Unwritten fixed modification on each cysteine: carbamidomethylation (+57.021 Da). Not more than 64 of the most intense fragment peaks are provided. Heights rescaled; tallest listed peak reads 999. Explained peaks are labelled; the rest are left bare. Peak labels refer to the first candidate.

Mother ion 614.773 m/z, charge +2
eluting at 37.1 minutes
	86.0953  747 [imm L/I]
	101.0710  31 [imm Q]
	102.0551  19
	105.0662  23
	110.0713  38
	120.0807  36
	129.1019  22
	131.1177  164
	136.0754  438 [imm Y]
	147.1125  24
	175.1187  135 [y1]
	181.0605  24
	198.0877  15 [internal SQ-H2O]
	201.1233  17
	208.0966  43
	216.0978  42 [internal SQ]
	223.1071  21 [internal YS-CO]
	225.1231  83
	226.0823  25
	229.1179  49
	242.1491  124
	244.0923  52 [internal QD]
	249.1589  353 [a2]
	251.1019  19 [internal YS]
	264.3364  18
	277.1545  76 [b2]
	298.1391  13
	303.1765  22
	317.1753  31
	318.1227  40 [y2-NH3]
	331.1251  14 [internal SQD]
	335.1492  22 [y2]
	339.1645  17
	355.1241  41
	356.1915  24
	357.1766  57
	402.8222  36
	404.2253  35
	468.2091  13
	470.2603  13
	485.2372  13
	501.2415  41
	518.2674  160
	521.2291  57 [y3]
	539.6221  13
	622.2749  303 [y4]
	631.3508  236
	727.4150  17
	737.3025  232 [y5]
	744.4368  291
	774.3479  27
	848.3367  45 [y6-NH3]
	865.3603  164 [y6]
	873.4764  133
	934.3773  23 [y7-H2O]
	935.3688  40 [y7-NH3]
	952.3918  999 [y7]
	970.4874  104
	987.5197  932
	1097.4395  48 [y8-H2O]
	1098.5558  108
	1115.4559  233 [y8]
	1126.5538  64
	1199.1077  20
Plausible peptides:
  IYSQDTWCR (prob. 0.99)
Modifications: only the fixed ones
Formula: C53H77N15O17S
Theoretical neutral mass: 1227.5343 Da
Intensity explained: 57%
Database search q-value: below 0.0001
Protein: HEAT repeat protein (G4LVD2)
Location: 326-334
Protein's organism: Schistosoma mansoni
Likely also present: LQNELLNTQR [z=2] - 242.15 = b2 | 303.18 = y2 | 356.19 = b3 | 404.23 = y3 | 485.24 = b4 | 518.27 = y4 | 631.35 = y5 | 744.44 = y6 | 873.48 = y7 | 987.52 = y8

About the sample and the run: Sample origin: Schistosoma mansoni. Reanalysis of shotgun proteomics data from dissected esophageal fragments of adult Schistosoma mansoni worms, aimed at characterising esophageal gland proteins (such as MEG proteins) as potential vaccine antigens. The original design compared esophageal fragments with the posterior male body as a reference proteome. Experimental condition: material: esophageal fragment of adult worm; time: adult, 45 days after mouse infection. Proteolysis was carried out with trypsin. The instrument in this experiment was Q Exactive HF.